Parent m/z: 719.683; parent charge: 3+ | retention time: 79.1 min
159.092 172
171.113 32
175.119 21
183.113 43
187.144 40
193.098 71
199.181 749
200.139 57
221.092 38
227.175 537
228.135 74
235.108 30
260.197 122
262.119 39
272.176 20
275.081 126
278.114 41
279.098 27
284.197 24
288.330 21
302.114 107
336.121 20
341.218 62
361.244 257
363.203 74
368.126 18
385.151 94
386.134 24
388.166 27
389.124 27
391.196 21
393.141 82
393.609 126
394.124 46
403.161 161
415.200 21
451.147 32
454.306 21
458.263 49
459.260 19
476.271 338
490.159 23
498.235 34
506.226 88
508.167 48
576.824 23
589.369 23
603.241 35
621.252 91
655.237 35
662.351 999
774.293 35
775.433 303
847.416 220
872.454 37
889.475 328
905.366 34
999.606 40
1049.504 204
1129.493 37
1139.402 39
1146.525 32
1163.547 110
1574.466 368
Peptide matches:
  LLLGGYDDFNC[Carbamidomethyl]NIWDTLK [secure, 99%]
Modified residues: carbamidomethylation on C11; Calculated mass: 2156.0248 Da; Share of listed intensity explained: 80%; Bonds covered: 11 of 17; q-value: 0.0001; Precursor neutral mass: 2156.027 Da
Assigned peaks: 260.197 is y2 +LK; 361.244 is y3 +T; 476.271 is y4 +D; 662.351 is y5 +W; 775.433 is y6 +I; 889.475 is y7 +N; 1049.504 is y8 +C[Carbamidomethyl]; 1163.547 is y9 +N; 227.175 is b2 +LL; 454.306 is b5 +LGG; 847.416 is b8 +YDD; 458.263 is y4-H2O; 872.454 is y7-NH3; 1146.525 is y9-NH3; 199.181 is a2; 171.113 is internal-LG; 193.098 is internal-GY-CO; 200.139 is internal-NI-CO; 221.092 is internal-GY; 228.135 is internal-NI; 262.119 is internal-FN; 275.081 is internal-NC[Carbamidomethyl]; 278.114 is internal-GGY; 279.098 is internal-YD; 284.197 is internal-LLG; 302.114 is internal-WD; 336.121 is internal-GYD; 341.218 is internal-LLGG; 385.151 is internal-WDT-H2O; 388.166 is internal-C[Carbamidomethyl]NI; 389.124 is internal-NC[Carbamidomethyl]N; 391.196 is internal-LGGY; 393.141 is internal-GGYD; 394.124 is internal-YDD; 403.161 is internal-WDT; 415.200 is internal-IWD; 451.147 is internal-GYDD; 159.092 is imm W

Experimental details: The analysed material came from Schistosoma mansoni. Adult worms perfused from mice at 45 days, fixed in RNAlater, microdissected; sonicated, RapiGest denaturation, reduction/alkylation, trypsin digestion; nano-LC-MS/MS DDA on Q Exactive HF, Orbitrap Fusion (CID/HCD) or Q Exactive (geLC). Experimental condition: material: esophageal fragment; time: adult, 45 days after mouse infection. Protease for the digest: trypsin.